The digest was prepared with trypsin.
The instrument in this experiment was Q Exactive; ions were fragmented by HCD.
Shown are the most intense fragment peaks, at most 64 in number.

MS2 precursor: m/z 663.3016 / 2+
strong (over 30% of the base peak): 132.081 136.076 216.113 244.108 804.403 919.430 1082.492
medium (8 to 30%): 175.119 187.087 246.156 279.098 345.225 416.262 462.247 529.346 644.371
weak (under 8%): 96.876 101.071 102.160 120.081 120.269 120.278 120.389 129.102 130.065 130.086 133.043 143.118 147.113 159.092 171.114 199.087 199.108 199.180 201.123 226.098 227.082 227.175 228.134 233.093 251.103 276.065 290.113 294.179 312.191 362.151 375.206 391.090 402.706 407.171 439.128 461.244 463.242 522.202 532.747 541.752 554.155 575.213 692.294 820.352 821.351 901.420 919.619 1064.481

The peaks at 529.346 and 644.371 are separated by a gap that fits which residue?
Peak-to-peak difference 115.025; matches aspartate (D), residue mass 115.027.

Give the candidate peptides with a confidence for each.
GWYDC(+57.02)DLAVAR 0.99

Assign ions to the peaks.
133.04 -> immonium C(cam); 136.08 -> immonium Y; 143.12 -> internal AV-CO; 159.09 -> immonium W; 171.11 -> internal AV; 175.12 -> y1; 216.11 -> a2; 226.10 -> b2-H2O; 244.11 -> b2; 246.16 -> y2; 251.10 -> internal YD-CO; 276.07 -> internal DC(+57.02); 279.10 -> internal YD; 345.23 -> y3; 391.09 -> internal DC(+57.02)D; 402.71 -> y7++; 407.17 -> b3; 416.26 -> y4; 439.13 -> internal YDC(+57.02); 522.20 -> b4; 529.35 -> y5; 532.75 -> y9-H2O++; 541.75 -> y9++; 554.16 -> internal YDC(+57.02)D; 644.37 -> y6; 804.40 -> y7; 901.42 -> y8-H2O; 919.43 -> y8; 1064.48 -> y9-H2O; 1082.49 -> y9